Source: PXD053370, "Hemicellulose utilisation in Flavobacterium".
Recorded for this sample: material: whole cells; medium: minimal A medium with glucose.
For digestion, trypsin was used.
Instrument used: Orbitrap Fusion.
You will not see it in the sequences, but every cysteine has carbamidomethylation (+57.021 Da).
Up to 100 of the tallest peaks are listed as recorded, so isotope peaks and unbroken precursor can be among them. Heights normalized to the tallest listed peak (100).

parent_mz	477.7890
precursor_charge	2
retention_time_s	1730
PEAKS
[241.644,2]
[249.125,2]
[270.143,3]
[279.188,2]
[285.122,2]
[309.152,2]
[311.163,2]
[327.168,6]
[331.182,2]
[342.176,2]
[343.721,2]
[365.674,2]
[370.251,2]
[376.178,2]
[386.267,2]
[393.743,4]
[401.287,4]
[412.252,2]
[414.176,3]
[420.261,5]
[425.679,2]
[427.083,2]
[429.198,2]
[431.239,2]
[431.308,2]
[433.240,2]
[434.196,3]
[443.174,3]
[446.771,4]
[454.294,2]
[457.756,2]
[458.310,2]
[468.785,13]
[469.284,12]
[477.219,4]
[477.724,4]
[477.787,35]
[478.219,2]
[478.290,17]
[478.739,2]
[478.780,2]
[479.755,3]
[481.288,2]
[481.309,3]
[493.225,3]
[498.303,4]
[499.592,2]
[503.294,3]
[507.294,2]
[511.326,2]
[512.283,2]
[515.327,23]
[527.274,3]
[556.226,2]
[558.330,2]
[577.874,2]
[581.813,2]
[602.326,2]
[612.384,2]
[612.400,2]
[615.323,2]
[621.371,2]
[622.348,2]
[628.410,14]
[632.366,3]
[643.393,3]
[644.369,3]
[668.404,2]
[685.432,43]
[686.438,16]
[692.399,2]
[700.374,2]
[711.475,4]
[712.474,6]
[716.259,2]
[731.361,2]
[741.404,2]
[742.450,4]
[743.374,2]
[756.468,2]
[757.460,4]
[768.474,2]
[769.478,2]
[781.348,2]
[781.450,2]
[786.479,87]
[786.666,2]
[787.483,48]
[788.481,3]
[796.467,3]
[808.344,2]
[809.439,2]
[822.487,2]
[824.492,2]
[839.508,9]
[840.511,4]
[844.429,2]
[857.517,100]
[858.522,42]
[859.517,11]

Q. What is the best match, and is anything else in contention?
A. PATGLNILR 90%

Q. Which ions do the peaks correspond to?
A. [(857.517, "y8"), (786.479, "y7"), (787.483, "y7 M+1"), (685.432, "y6"), (858.522, "y8 M+1"), (477.787, "precursor^2+"), (515.327, "y4"), (478.290, "precursor^2+ M+1"), (686.438, "y6 M+1"), (628.410, "y5"), (468.785, "precursor-H2O^2+"), (469.284, "precursor-H2O^2+ M+1"), (839.508, "y8-H2O"), (327.168, "b4"), (420.261, "y8-H2O^2+"), (401.287, "y3"), (840.511, "y8-H2O M+1"), (498.303, "y4-NH3"), (393.743, "y7^2+"), (788.481, "y7 M+2"), (270.143, "b3"), (768.474, "y7-H2O"), (668.404, "y6-NH3"), (769.478, "y7-H2O M+1"), (309.152, "b4-H2O")]

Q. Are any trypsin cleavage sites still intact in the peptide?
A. None.

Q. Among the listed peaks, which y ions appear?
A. y3, y4, y5, y6, y7 and y8.